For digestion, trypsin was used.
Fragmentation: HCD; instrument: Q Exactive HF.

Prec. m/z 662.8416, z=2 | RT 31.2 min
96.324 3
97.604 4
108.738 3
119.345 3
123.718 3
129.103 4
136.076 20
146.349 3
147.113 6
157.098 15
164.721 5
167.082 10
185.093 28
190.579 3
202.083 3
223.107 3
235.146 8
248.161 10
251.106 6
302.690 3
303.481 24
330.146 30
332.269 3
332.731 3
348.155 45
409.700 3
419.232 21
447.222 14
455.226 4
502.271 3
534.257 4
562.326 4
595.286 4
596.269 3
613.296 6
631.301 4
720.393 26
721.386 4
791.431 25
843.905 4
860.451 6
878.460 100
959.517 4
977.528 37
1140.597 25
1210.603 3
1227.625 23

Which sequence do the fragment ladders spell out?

The neutral mass of the precursor (m/z 662.8416, 2+) is 1323.669 Da.

Beginning at water plus a proton (19.018), read the y ions from the C-terminus:
y1 147.113: +128.095 = K
y2 248.161: +101.048 = T
y ion 562.326: +314.165 = a gap that may be K + W (this step gives no order)
y ion 720.393: +158.067 = a gap that may be A + S, or G + T (this step gives no order)
y ion 791.431: +71.038 = A
y ion 878.460: +87.029 = S
y ion 977.528: +99.068 = V
y ion 1140.597: +163.069 = Y
y ion 1227.625: +87.028 = S
Mass difference, last y ion to MH+: 97.05 = P

Beginning at a proton (1.007), read the b ions from the N-terminus:
b2 185.093: +184.086 = a gap that may be P + S (this step gives no order)
b3 348.155: +163.062 = Y
b4 447.222: +99.067 = V
b5 534.257: +87.035 = S

From these steps alone: PSYVSA(158.067 Da)(314.165 Da)TK.

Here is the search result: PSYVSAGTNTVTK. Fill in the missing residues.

- GT: calculated 158.069, observed 158.067
- NTV: calculated 314.159, observed 314.165
Peptide mass: 1323.667 Da (calculated).

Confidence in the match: 99%
Annotation:
y1	147.113
y2	248.161
y5	562.326
y7	720.393
y8	791.431
y9	878.460
y10	977.528
y11	1140.597
y12	1227.625
b2	185.093
b3	348.155
b4	447.222
b5	534.257
y1-H2O	129.103
y9-H2O	860.451
y10-H2O	959.517
y12-NH3	1210.603
b2-H2O	167.082
b3-H2O	330.146
a2	157.098
a4	419.232
int. SY-CO	223.107
int. SY	251.106
imm(Y)	136.076